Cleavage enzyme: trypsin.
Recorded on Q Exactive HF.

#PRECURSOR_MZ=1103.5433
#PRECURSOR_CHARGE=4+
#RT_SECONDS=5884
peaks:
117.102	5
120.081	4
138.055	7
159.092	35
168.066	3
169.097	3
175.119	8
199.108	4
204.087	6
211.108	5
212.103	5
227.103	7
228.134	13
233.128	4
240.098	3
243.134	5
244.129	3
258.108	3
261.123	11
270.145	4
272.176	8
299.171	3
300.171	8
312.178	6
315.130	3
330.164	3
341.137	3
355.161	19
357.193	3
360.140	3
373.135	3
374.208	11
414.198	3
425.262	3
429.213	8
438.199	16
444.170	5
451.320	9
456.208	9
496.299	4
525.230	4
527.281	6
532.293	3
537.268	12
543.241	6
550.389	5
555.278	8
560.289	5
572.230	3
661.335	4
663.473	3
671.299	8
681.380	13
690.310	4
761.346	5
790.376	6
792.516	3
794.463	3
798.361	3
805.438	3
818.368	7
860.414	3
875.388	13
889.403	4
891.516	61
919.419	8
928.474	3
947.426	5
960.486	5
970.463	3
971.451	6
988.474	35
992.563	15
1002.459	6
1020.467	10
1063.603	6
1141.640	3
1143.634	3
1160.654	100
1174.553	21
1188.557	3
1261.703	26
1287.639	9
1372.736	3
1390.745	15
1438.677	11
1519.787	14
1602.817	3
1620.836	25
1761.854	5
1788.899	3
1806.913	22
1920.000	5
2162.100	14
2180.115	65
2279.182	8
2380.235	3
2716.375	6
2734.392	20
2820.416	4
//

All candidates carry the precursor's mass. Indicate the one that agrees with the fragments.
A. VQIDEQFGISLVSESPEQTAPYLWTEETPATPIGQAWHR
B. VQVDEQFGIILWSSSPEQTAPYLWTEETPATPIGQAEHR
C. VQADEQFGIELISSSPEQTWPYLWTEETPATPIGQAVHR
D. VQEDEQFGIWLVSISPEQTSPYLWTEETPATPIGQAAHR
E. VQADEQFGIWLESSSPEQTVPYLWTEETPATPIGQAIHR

The answer is E, VQADEQFGIWLESSSPEQTVPYLWTEETPATPIGQAIHR. The matched b and y ions number 4 for A, 4 for B, 10 for C, 3 for D and 30 for E.

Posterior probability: 99%
Fragment annotation: 1160.654 is y11; 2180.115 is y19; 891.516 is y8; 988.474 is b9; 159.092 is immonium W; 1261.703 is y12; 1620.836 is y15; 1806.913 is y16; 1174.553 is b10; 2734.392 is y24; 355.161 is internal PEQ; 1390.745 is y13; 992.563 is y9; 2162.100 is y19-H2O; 1519.787 is y14; 228.134 is b2; 681.380 is y6; 875.388 is b8; 374.208 is internal PYL; 261.123 is internal PY; 1287.639 is b11; 456.208 is internal PEQT; 671.299 is b6; 272.176 is internal IW-CO; 300.171 is internal IW; 175.119 is y1; 429.213 is internal WLE; 555.278 is internal PEQTV; 2279.182 is y20; 818.368 is b7; 227.103 is internal PE; 1063.603 is y10; 971.451 is b9-NH3; 312.178 is y2; 2716.375 is y24-H2O; 543.241 is b5; 790.376 is a7; 243.134 is internal LE; 560.289 is internal PYLW; 444.170 is internal QADE; 211.108 is b2-NH3; 1920.000 is y17; 233.128 is internal PY-CO; 496.299 is y4; 525.230 is b5-H2O; 661.335 is internal PYLWT; 270.145 is internal TPA; 120.081 is immonium F; 199.108 is internal TP; 373.135 is internal DEQ; 970.463 is b9-H2O; 794.463 is y7; 258.108 is internal EQ; 169.097 is internal PA; 299.171 is b3; 414.198 is b4; 1143.634 is y11-NH3; 1372.736 is y13-H2O; 315.130 is internal QAD; 2380.235 is y21; 1602.817 is y15-H2O; 330.164 is internal LES; 1788.899 is y16-H2O; 360.140 is internal TEE; 240.098 is internal EQ-H2O; 425.262 is y3; 357.193 is internal GIW